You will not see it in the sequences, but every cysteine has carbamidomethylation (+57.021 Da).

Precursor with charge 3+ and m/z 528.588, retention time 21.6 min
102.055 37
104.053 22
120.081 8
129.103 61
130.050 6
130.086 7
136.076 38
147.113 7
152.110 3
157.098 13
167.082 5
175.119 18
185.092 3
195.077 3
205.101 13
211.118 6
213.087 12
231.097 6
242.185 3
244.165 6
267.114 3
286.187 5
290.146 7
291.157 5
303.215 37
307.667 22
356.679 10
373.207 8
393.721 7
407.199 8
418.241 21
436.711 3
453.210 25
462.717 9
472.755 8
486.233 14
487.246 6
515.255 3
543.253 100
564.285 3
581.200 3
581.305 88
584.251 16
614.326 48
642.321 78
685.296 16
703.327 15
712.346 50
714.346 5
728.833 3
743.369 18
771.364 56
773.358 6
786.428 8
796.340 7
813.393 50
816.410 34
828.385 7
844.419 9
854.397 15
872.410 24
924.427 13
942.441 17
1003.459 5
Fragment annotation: 102.055: E immonium, 104.053: M immonium, 129.103: y1-H2O, 130.086: y1-NH3, 136.076: Y immonium, 147.113: y1, 152.110: y2^2, 157.098: internal-GV, 211.118: b2-NH3, 213.087: internal-ET-H2O, 231.097: internal-ET, 286.187: y2-NH3, 291.157: y4^2, 303.215: y2, 356.679: y5^2, 407.199: y6^2, 418.241: y3, 436.711: b8^2, 462.717: y7-H2O^2, 486.233: b4, 515.255: a5, 543.253: b5, 564.285: y4-NH3, 581.305: y4, 614.326: a6, 642.321: b6, 712.346: y5, 743.369: a7, 771.364: b7, 813.393: y6, 844.419: a8, 854.397: b8-H2O, 872.410: b8, 924.427: y7-H2O, 942.441: y7, 1003.459: b9
Proposed sequence: AREEGVETMYDRK (99%)
Mods: none
Elemental formula: C65H106N20O24S
Calculated mass: 1582.7410 Da
Cleavages seen: 9 of 12
Protein's organism: Clostridioides difficile
Residues whose order the peaks leave open: A1-E4

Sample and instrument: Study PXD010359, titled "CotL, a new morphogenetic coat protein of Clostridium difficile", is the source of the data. In terms of species, the sample is from Clostridioides difficile 630. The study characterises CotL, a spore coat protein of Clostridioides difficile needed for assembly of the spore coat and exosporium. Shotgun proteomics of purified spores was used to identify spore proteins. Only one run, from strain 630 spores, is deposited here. Spore protein pellets in 8 M urea/100 mM NH4HCO3, sonicated, reduced (TCEP), alkylated (iodoacetamide), digested with Lys-C then trypsin, C18 desalted; nLC-1000 coupled to Q Exactive HF, DDA. Sample conditions: strain: 630; material: spores; extract: total spore proteins, urea 8 M. Peptides were generated by digestion with trypsin. MS2 spectra: HCD, acquired on Q Exactive HF.